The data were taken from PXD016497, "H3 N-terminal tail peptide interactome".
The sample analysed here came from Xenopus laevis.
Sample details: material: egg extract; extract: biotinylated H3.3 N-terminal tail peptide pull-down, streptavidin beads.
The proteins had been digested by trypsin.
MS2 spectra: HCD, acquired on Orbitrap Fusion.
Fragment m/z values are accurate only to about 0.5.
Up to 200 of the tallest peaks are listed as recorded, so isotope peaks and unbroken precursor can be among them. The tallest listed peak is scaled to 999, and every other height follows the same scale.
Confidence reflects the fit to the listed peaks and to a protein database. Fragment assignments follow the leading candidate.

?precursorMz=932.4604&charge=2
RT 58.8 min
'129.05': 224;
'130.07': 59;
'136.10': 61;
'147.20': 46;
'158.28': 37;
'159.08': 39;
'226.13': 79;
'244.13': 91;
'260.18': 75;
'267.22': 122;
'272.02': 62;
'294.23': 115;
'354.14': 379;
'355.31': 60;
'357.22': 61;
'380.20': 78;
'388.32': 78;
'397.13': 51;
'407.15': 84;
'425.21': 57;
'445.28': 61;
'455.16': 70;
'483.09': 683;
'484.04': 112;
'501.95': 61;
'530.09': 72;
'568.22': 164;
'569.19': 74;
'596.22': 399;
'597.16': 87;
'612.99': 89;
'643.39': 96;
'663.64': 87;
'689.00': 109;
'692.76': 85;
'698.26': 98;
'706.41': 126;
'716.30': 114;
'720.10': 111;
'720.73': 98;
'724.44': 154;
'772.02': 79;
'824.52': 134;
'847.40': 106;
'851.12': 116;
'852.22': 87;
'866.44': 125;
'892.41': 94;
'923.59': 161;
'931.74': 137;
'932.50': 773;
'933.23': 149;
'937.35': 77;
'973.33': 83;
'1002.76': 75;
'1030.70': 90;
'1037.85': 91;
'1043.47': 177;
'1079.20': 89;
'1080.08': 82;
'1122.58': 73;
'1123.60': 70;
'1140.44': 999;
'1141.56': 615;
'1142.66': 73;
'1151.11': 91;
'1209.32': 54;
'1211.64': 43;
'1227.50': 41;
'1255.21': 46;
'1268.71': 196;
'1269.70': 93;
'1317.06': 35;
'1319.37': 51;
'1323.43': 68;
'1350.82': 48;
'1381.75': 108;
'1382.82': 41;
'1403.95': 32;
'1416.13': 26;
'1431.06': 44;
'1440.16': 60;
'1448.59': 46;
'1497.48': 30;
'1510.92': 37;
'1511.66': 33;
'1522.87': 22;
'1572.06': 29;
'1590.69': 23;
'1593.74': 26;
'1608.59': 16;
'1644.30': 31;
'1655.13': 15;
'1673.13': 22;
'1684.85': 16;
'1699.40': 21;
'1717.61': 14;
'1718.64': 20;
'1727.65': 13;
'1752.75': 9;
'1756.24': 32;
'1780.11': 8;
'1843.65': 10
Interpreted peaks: 129.05 [y1-H2O], 147.20 [y1], 159.08 [immonium W], 294.23 [y2], 354.14 [b3], 355.31 [b3 isotope], 407.15 [y3-H2O], 425.21 [y3], 455.16 [a4], 483.09 [b4], 484.04 [b4 isotope], 568.22 [a5], 596.22 [b5], 597.16 [b5 isotope], 706.41 [b6-H2O], 724.44 [b6], 824.52 [y13++], 923.59 [p-H2O++], 1043.47 [y8], 1122.58 [y9-H2O], 1140.44 [y9], 1141.56 [y9 isotope], 1268.71 [y10], 1269.70 [y10 isotope], 1381.75 [y11], 1382.82 [y11 isotope], 1510.92 [y12]
Leading candidate: SEHELKPPFSTWMFK
Match probability: 99%
Mods: none | Monoisotopic mass: 1862.9025 Da | Explained intensity: 50% | Cleavages seen: 9 of 14 | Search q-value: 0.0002 | From protein: TRPM8 channel-associated factor homolog (LOC108711268, A0A1L8GZZ1) | Organism: Xenopus laevis | Order not fixed by the main ion series: S1-E2, P8-W12